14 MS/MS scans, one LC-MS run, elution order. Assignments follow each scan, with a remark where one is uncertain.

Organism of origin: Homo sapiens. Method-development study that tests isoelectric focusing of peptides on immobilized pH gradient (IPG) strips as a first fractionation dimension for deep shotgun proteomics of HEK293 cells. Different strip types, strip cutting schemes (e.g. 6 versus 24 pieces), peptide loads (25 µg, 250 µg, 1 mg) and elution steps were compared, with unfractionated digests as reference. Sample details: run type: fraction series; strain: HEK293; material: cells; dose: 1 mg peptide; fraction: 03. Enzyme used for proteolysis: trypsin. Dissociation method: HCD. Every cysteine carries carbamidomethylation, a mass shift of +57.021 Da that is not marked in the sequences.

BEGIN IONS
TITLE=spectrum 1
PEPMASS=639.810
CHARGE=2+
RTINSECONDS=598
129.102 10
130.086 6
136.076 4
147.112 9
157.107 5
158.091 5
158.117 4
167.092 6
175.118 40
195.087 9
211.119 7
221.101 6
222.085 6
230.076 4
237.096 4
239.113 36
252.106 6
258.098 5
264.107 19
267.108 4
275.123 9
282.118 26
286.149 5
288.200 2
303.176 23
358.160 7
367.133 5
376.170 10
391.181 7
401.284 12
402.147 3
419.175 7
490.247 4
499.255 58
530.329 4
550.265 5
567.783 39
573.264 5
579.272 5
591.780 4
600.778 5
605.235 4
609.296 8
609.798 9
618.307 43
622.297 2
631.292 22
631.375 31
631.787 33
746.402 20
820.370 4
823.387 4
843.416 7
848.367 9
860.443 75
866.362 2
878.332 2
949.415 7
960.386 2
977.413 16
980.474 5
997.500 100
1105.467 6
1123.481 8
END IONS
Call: [Carbamyl]-THHNDTELIR
Estimated probability: 99%
Other contenders: n/a
Modifications: carbamylation on the N-terminus | Formula: C52H83N19O19 | Theoretical neutral mass: 1277.6113 Da
Peak annotations: y8 997.500, y7 860.443, y8++ 499.255, y1 175.118, y9++ 567.783, y5 631.375, b2 282.118, precursor-NH3++ 631.292, y6 746.402, b2-H2O 264.107, y3 401.284, int(HH) 275.123, b3 419.175, y7-NH3 843.416, a3 391.181, int(HN) 252.106, y8-NH3 980.474, y1-NH3 158.091, int(HND) 367.133, y1-H2O 157.107, y8-H2O++ 490.247, int(ND) 230.076, y4 530.329, y2 288.200, b7 878.332

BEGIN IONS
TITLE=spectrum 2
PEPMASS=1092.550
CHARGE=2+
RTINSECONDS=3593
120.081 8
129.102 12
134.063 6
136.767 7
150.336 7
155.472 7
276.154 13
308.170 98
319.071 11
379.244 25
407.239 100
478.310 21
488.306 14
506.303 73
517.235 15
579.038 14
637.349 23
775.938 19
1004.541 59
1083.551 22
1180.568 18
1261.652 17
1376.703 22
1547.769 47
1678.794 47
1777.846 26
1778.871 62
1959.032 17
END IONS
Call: LGHVVMGNN[Deamidated]AVSPYQQVIEK
Estimated probability: 80%
Other contenders: LGHVVMGN[Deamidated]NAVSPYQQVIEK (confidence 10%)
Peak annotations, assuming the first: b4 407.239, b3 308.170, b5 506.303, b17-NH3 1778.871, y8 1004.541, y15 1678.794, y14 1547.769, y16 1777.846, a4 379.244, b6 637.349, precursor-H2O++ 1083.551, y12 1376.703, a5 478.310, b12 1180.568, int(PYQQ) 517.235, y4 488.306, y2 276.154, y1-H2O 129.102

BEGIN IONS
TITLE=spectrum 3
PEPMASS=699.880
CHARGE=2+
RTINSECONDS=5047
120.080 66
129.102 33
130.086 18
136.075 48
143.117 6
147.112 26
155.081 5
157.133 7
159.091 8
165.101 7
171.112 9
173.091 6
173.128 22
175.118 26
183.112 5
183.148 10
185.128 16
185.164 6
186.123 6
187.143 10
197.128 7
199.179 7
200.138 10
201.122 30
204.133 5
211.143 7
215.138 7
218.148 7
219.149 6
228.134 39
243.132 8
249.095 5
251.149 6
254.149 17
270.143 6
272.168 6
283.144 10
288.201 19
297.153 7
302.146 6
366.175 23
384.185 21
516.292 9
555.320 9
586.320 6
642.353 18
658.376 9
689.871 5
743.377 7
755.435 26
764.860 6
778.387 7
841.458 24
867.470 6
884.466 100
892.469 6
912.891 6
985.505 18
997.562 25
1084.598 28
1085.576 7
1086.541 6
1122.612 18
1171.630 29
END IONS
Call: [Carbamyl]-ALSSLELSSHLAK
Estimated probability: 99%
Other contenders: n/a
Modifications: carbamylation on the N-terminus | Formula: C60H103N17O21 | Theoretical neutral mass: 1397.7514 Da
Peak annotations: y8 884.466, b2 228.134, y1-H2O 129.102, y2-NH3 201.122, y11 1171.630, y10 1084.598, y1 147.112, y7 755.435, y9 997.562, b4-H2O 384.185, y6 642.353, y1-NH3 130.086, int(LA) 185.128, a2 200.138, y5 555.320, int(LE) 243.132, y2 218.148, b3-H2O 297.153, int(LA-CO) 157.133, int(LE-CO) 215.138, y8-NH3 867.470, int(HL) 251.149, y11++ 586.320

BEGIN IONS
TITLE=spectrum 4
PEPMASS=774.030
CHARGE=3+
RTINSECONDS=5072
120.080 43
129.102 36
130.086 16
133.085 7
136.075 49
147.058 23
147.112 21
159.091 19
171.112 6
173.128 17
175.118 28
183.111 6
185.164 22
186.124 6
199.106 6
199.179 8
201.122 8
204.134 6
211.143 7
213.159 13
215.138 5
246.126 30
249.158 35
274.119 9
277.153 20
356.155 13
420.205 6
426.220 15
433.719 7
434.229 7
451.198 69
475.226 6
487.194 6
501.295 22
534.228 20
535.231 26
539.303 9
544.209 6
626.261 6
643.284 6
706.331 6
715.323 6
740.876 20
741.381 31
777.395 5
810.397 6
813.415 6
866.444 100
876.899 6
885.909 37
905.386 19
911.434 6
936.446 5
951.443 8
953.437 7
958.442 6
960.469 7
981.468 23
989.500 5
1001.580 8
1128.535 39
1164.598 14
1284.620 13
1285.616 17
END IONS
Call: [Carbamyl]-YIMVPSGNMGVFDPTEIHNR
Estimated probability: 90%
Other contenders: n/a
Modifications: carbamylation on the N-terminus | Formula: C101H154N28O31S2 | Theoretical neutral mass: 2319.0776 Da
Peak annotations: y7 866.444, b3 451.198, Imm-Y 136.075, Imm-F 120.080, y9 1128.535, y16++ 885.909, y1 175.118, y8 981.468, y11 isotope 1285.616, y3 426.220, y11 1284.620, int(PSGN) 356.155, y4 539.303, int(PT) 199.106, int(PT-CO) 171.112, int(PSGNM) 487.194, y16-H2O++ 876.899

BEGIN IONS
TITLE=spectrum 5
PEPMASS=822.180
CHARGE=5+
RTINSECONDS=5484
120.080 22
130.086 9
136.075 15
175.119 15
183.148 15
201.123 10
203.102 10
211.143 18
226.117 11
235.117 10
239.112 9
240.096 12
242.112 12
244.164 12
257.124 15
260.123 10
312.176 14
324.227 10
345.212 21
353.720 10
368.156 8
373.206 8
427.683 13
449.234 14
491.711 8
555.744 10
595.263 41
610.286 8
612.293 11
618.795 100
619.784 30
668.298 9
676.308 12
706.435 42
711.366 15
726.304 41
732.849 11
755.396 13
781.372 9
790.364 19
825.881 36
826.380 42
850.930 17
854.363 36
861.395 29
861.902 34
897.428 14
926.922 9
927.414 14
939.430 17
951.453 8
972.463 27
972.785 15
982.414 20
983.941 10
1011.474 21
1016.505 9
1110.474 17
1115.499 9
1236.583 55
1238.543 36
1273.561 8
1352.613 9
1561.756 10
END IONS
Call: RGSMYMQQQQPLLSTQDFNMAADIDPQNADVYHHR via the M+1 peak
Estimated probability: 85%
Other contenders: n/a
Modifications: none | Formula: C174H265N53O57S3 | Theoretical neutral mass: 4104.8629 Da
Peak annotations: y10++ 618.795, y10 1236.583, y14++ isotope 826.380, b6 726.304, b5 595.263, y14++ 825.881, b10 1238.543, b7 854.363, y15++ isotope 861.902, y15++ 861.395, Imm-F 120.080, y8 1011.474, b8 982.414, y13++ 790.364, int(PL) 211.143, b9 1110.474, y1 175.119, y5 711.366, Imm-Y 136.075, int(QQ) 257.124, int(PL-CO) 183.148, y3 449.234, y2 312.176, y7 897.428, b7++ 427.683, y11++ 676.308, y12++ 732.849, int(QP) 226.117, y4 612.293, b13 1561.756, b9++ 555.744, y17++ 983.941, int(LS) 201.123, int(PLL) 324.227, b11++ 668.298, y16++ 926.922, b13++ 781.372, b8++ 491.711, y10-NH3++ 610.286

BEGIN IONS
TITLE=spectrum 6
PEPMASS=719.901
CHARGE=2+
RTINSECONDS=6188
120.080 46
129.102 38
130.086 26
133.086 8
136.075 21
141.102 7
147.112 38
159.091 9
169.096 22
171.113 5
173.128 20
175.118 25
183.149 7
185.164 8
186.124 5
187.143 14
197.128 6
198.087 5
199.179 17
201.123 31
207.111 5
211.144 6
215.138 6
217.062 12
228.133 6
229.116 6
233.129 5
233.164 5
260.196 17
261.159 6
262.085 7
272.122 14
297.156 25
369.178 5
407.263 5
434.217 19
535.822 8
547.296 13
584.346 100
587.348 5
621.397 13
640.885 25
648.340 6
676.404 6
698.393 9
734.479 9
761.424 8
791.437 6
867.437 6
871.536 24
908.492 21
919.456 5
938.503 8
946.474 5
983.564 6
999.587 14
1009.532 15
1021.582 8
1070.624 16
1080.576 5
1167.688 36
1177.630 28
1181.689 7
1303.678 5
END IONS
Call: [Carbamyl]-DIPAQHITLFLK
Estimated probability: 99%
Other contenders: n/a
Modifications: carbamylation on the N-terminus | Formula: C67H107N17O18 | Theoretical neutral mass: 1437.7980 Da
Peak annotations: y10++ 584.346, Imm-F 120.080, y1 147.112, y1-H2O 129.102, y10 1167.688, y1-NH3 130.086, int(PAQ) 297.156, y11++ 640.885, y7 871.536, int(PA) 169.096, y2 260.196, y9 1070.624, b2 272.122, int(IT-CO) 187.143, y8 999.587, int(PAQHI) 547.296, y5 621.397, y6 734.479, y9++ 535.822, int(PA-CO) 141.102, int(IP-CO) 183.149, int(PAQHIT) 648.340, int(IT) 215.138, int(IP) 211.144, int(IT-H2O) 197.128, int(LF) 261.159, y3 407.263, b8 919.456, b3 369.178, int(LF-CO) 233.164

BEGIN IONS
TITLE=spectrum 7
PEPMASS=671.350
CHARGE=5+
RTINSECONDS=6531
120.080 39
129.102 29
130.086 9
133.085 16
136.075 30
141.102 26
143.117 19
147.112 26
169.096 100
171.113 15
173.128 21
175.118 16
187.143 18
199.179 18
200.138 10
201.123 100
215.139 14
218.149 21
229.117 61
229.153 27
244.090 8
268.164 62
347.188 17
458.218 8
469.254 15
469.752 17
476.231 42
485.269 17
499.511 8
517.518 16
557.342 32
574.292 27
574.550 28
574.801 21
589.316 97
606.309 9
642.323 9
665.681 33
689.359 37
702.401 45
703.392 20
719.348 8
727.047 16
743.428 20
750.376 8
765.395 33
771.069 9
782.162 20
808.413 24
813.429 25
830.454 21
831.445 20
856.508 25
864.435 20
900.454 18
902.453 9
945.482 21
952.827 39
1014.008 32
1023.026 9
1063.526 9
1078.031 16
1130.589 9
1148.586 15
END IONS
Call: VEPAVPGHHGLALGNSALHHLDALDQLLEEAK via the M+1 peak
Estimated probability: 50%
Other contenders: VEPAVPGHHGLALGN[Deamidated]SALHHLDALDQLLEEAK (confidence 40%)
Peak annotations, assuming the first: a2 201.123, y5 589.316, int(PAV) 268.164, b2 229.117, y6 702.401, y4 476.231, y27+++ 952.827, b20+++ 665.681, b23+++ 765.395, y1-H2O 129.102, y1 147.112, y7-NH3 813.429, y8 945.482, y2 218.149, y7 830.454, y3 347.188, y2-H2O 200.138, y1-NH3 130.086, y4-H2O 458.218

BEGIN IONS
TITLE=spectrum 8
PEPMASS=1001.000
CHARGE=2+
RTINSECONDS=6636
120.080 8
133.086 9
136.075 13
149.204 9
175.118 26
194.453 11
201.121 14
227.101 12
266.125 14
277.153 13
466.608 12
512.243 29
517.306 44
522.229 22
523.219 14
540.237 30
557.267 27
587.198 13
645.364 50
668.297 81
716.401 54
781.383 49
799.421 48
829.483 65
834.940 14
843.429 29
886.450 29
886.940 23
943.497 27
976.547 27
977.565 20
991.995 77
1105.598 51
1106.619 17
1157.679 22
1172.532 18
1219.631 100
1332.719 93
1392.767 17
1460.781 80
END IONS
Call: DLSSHQLNEFLAQTLQR via the M+1 peak
Estimated probability: 90%
Other contenders: n/a
Modifications: none | Formula: C86H138N26O29 | Theoretical neutral mass: 1999.0123 Da
Peak annotations: y10 1219.631, y11 1332.719, b6 668.297, y12 1460.781, precursor-NH3++ 991.995, y7 829.483, y6 716.401, y9 1105.598, y5 645.364, b7 781.383, y13++ 799.421, y4 517.306, b5 540.237, a5 512.243, y15++ 886.450, y8 976.547, y1 175.118, b5-H2O 522.229, a2 201.121, int(HQ) 266.125, Imm-F 120.080

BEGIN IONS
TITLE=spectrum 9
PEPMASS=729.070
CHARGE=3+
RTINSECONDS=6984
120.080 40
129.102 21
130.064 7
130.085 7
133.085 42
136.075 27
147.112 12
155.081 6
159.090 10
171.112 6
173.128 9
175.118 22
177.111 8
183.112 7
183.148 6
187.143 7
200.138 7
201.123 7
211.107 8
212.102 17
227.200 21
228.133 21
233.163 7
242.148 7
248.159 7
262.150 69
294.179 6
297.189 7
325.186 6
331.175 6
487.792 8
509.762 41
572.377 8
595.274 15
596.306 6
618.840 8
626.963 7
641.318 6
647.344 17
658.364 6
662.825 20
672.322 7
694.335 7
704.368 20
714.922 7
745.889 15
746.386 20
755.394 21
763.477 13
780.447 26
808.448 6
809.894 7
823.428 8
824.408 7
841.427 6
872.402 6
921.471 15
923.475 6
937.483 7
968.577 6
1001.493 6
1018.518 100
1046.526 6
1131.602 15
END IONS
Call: LNPTLSQSVILPGGLVSMETK via the M+1 peak
Estimated probability: 90%
Other contenders: n/a
Modifications: none | Formula: C96H166N24O31S | Theoretical neutral mass: 2183.1872 Da
Peak annotations: y10 1018.518, y10++ 509.762, b2 228.133, y1-H2O 129.102, int(PGG) 212.102, y9 921.471, y5 595.274, y11 1131.602, y1 147.112, b2-NH3 211.107, b8-H2O 823.428, y6 694.335, a3 297.189, a2 200.138, b8-NH3 824.408, y2 248.159, y1-NH3 130.085, b9-NH3 923.475, y10-NH3 1001.493, b3 325.186, b8 841.427

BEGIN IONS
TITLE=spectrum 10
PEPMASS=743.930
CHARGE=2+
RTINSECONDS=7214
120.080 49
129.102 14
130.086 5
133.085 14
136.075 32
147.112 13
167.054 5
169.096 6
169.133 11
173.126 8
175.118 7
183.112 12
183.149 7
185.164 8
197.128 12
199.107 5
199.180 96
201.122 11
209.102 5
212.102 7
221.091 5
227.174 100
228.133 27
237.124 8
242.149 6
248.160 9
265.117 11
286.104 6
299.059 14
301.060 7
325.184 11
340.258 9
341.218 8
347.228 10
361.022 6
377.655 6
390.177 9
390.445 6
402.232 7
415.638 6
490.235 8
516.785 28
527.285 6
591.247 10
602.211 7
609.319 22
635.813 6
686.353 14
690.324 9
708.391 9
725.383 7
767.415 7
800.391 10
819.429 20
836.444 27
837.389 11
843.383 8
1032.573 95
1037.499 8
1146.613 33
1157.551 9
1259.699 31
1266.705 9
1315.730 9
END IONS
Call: ILLNPVQVFDVTK via the M+1 peak
Estimated probability: 90%
Other contenders: n/a
Modifications: none | Formula: C70H116N16O19 | Theoretical neutral mass: 1484.8603 Da
Peak annotations: b2 227.174, a2 199.180, y9 1032.573, Imm-F 120.080, y10 1146.613, y11 1259.699, y9++ 516.785, y7 836.444, int(LN) 228.133, y5 609.319, y7-NH3 819.429, int(PVQVFD) 686.353, y1-H2O 129.102, y1 147.112, int(VT-H2O) 183.112, int(PV) 197.128, int(LNP) 325.184, int(PV-CO) 169.133, int(VT) 201.122, y3 347.228, b3 340.258, y6 708.391, y2 248.160, int(VT-CO) 173.126, int(LLN) 341.218, int(NP) 212.102, y1-NH3 130.086

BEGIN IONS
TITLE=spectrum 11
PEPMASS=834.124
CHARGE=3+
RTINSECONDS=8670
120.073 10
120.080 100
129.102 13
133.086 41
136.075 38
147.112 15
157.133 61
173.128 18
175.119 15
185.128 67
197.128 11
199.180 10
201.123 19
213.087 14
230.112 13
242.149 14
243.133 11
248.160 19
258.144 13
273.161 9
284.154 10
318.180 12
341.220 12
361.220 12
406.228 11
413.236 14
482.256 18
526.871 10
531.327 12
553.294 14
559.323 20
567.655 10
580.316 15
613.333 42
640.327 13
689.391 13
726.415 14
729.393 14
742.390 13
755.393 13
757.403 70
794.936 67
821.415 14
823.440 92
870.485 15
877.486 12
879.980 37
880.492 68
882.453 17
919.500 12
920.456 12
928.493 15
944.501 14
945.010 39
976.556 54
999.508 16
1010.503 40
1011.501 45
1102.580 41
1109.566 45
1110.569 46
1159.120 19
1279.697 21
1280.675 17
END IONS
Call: ALLDSLQ[Deamidated]LGPDSLTVHLIHEVTK
Estimated probability: 98%
Other contenders: n/a
Modifications: deamidation on Q7 | Formula: C112H186N28O36 | Theoretical neutral mass: 2499.3585 Da
Peak annotations: y15++ 823.440, b2 185.128, y14++ 794.936, a2 157.133, y8 976.556, y5 613.333, y16++ 879.980, y2 248.160, b5-H2O 482.256, y1 147.112, y10-NH3++ 580.316, y17++ 944.501, b4 413.236, y6 726.415, b7 742.390, y1-H2O 129.102

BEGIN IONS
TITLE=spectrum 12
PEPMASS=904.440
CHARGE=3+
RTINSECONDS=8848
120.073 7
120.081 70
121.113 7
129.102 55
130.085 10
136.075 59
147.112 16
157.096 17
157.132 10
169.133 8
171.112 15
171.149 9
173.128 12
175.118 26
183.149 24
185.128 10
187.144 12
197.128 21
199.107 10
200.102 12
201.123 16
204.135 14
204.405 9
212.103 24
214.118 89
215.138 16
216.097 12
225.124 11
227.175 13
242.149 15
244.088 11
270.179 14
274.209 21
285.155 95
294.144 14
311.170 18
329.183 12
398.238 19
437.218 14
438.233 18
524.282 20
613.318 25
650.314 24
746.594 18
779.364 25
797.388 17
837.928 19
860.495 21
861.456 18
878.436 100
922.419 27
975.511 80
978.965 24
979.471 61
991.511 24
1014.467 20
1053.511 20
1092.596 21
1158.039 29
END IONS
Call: [Carbamyl]-LGALSGAAALGFASYGAHGAQFPDAYGK
Estimated probability: 90%
Other contenders: n/a
Modifications: carbamylation on the N-terminus | Formula: C123H179N33O37 | Theoretical neutral mass: 2710.3140 Da
Peak annotations: b3 285.155, b2 214.118, Imm-F 120.081, Imm-Y 136.075, a1 129.102, y18++ 922.419, y7-H2O 779.364, y19++ 978.965, y6 650.314, y10 1053.511, b6-H2O 524.282, b4 398.238, y4 438.233, b1 157.096, y7 797.388, int(LS) 201.123, y1 147.112, int(GAL) 242.149, int(LG) 171.112, y2 204.135, int(AQ) 200.102, int(LS-CO) 173.128, int(GALS) 329.183, int(SGA) 216.097, int(AL) 185.128, y1-NH3 130.085, int(AL-CO) 157.132

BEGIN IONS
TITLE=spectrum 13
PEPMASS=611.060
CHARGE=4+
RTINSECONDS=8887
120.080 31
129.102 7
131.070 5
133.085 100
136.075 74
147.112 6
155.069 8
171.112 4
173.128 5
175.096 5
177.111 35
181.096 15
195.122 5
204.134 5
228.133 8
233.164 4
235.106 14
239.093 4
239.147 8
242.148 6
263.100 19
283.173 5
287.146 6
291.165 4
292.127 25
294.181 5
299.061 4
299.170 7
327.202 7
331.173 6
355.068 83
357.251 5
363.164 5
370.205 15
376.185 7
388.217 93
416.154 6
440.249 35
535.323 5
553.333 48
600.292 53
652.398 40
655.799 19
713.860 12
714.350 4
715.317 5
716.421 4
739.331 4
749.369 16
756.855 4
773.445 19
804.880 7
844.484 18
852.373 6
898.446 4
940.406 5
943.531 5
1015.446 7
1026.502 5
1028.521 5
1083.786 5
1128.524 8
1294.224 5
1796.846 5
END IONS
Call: PTLQLVYQ[Deamidated]AVQALYHDPDPSGK
Estimated probability: 65%
Other contenders: PTLQLVYQAVQALYHDPDPSGK via the M+1 peak (confidence 25%); PTLQLVYQAVQ[Deamidated]ALYHDPDPSGK (confidence 10%)
Peak annotations, assuming the first: y4 388.217, Imm-Y 136.075, y6 600.292, b5 553.333, b6 652.398, b4 440.249, y12-NH3++ 655.799, y14++ 749.369, b2-H2O 181.096, y4-H2O 370.205, y13++ 713.860, int(VQ) 228.133, y10 1128.524, int(AVQ) 299.170, y9 1015.446, y1-H2O 129.102, y15-H2O++ 804.880, y1 147.112, int(YHD) 416.154, y8 852.373, int(LQ) 242.148, b5-H2O 535.323, y7 715.317, y2 204.134, b3-H2O 294.181, a2 171.112, y3 291.165

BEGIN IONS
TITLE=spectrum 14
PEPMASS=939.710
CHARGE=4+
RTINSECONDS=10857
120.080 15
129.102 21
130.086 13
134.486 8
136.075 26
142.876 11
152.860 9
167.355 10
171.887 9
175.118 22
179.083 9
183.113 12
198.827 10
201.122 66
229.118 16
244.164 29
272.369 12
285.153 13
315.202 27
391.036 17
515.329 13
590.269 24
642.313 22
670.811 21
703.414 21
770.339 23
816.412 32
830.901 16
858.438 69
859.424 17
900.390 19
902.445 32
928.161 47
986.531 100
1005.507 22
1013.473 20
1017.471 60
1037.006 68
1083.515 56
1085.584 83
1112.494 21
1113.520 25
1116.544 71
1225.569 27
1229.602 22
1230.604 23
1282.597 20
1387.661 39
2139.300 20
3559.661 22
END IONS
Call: EVAETSMHNLLETDIEQVSQLSALVDAQLDYHR via the M+1 peak
Estimated probability: 85%
Other contenders: EVAETSMHNLLETDIEQ[Deamidated]VSQLSALVDAQLDYHR (confidence 5%)
Modifications: none | Formula: C160H256N44O58S | Theoretical neutral mass: 3753.8156 Da
Peak annotations, assuming the first: y9 1116.544, y15++ 858.438, a2 201.122, y8 1017.471, y7 902.445, b11 1225.569, Imm-Y 136.075, y4 590.269, y11-NH3++ 642.313, y1 175.118, b10 1112.494, b2 229.118